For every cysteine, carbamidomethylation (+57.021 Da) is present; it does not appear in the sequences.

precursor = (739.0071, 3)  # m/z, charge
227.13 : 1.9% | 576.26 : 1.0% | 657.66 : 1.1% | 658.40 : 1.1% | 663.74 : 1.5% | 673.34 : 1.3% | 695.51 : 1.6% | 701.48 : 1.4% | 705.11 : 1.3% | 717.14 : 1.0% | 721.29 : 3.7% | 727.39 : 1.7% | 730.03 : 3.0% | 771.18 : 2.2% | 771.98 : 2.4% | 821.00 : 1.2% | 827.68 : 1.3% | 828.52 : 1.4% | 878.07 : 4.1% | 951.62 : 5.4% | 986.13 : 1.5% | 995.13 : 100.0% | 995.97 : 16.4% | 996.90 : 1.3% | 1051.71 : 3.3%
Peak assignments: 878.07 y15++, 951.62 y16++ +F, 995.13 y17++ +S, 1051.71 y18++ +I
Call: IISFDDEEDEQNSGDVFKK (good, 90%)
Chemical formula: C95H143N23O38
Calculated monoisotopic mass: 2213.9964 Da
Mass error: +1.4 ppm
Matched intensity: 70%
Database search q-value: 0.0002
Cleavage: one end was not made by the enzyme
Residues the ladder does not order: D5-K19

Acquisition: Experimental condition: run type: standard; material: synthetic tryptic peptide pool. Data were collected with CID fragmentation on Orbitrap Fusion ETD. Expect fragment mass errors of up to 0.5 m/z. No biological sample was used; the peptides were synthesised.